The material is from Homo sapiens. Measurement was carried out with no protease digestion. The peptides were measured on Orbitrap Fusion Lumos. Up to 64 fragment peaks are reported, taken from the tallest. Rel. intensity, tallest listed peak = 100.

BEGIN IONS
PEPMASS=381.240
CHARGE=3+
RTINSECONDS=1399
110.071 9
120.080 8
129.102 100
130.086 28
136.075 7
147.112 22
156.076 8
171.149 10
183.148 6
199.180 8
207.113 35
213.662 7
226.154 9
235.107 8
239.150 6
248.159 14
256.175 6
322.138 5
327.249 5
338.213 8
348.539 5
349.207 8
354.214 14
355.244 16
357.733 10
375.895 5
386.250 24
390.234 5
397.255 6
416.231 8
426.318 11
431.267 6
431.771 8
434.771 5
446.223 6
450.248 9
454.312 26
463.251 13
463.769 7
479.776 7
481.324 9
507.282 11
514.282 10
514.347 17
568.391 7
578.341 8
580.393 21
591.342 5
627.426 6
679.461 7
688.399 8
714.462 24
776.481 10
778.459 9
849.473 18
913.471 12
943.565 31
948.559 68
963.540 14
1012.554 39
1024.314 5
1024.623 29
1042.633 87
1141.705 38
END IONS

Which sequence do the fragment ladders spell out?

The precursor at m/z 381.240 with charge 3+ has a neutral mass of 1140.698 Da.

y ladder as read from the C-terminus, with water plus a proton (19.018) as the base:
y1 147.112: +128.094 = K
y2 248.159: +101.047 = T
y3 349.207: +101.048 = T
y4 463.251: +114.044 = N
y5 591.342: +128.091 = K
y6 688.399: +97.057 = P
y8 943.565: +255.166 = perhaps R + V (order unknown)
y9 1042.633: +99.068 = V
The whole peptide (MH+) lies 99.07 above the last y ion, matching V

b ions: N-terminus first, starting mass one proton (1.007):
b? 355.244: +354.237 = unidentified residues
b? 454.312: +99.068 = V
b? 679.461: +225.149 = perhaps K + P (order unknown)

Between the cleavages of b 355.244 and y 943.565, by the precursor mass: 156.10 = R

Match: VVRVPKNTTK, calculated mass 1140.698 Da.

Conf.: 99%
Matched peaks:
| m/z | ion |
|---|---|
| 129.102 | y1-18 |
| 130.086 | y1-17 |
| 147.112 | y1 |
| 171.149 | a2 |
| 248.159 | y2 |
| 327.249 | a3 |
| 349.207 | y3 |
| 355.244 | b3 |
| 397.255 | b7(2+) |
| 426.318 | a4 |
| 446.223 | y4-17 |
| 454.312 | b4 |
| 463.251 | y4 |
| 463.769 | y8-17(2+) |
| 481.324 | internal RVPK |
| 591.342 | y5 |
| 679.461 | b6 |
| 688.399 | y6 |
| 776.481 | b7-17 |
| 943.565 | y8 |
| 1024.623 | y9-18 |
| 1042.633 | y9 |
| 1141.705 | prec |